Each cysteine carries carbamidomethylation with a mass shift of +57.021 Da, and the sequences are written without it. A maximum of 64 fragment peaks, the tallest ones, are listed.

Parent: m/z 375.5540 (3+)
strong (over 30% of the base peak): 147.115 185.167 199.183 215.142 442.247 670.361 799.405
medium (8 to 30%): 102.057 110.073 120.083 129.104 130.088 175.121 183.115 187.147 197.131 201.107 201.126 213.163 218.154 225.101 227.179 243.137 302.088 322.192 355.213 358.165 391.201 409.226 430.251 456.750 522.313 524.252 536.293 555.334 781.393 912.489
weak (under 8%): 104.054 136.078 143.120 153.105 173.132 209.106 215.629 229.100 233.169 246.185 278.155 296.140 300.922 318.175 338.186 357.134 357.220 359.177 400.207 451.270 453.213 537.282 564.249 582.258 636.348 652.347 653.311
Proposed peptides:
- VLLEDISHAK | 99%
PTMs: none
Calculated monoisotopic mass: 1123.6237 Da
Precursor mass error: +14.6 ppm
Cleavages seen: 8 of 9
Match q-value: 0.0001
Source protein: Mannosylglycerate hydrolase (mngB, A0AAW9K795)
Protein's organism: Carnobacterium maltaromaticum
Neutral mass: 1123.640 Da
Fragment ions:
ion	m/z
imm. E	102.057
imm. H	110.073
y1-H2O	129.104
y1-NH3	130.088
y1	147.115
a2	185.167
int. LL-CO	199.183
y2-NH3	201.126
int. HA	209.106
b2	213.163
int. LE-CO	215.142
y2	218.154
int. SH	225.101
int. LL	227.179
int. LE	243.137
int. SHA	296.140
y3-NH3	338.186
y3	355.213
int. LED	358.165
y7-H2O^2	391.201
y7^2	400.207
int. ISHA	409.226
y4	442.247
int. DISH	453.213
y8^2	456.750
y5	555.334
y6-H2O	652.347
y6	670.361
y7-H2O	781.393
y7	799.405
y8	912.489

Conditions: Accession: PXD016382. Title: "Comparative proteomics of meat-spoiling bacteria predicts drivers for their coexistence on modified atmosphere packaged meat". Conditions of this sample: material: bacterial cells; medium: meat simulation medium; time: exponential growth phase. Peptides were produced with trypsin as the protease. The instrument in this experiment was Q Exactive HF-X; ions were fragmented by HCD.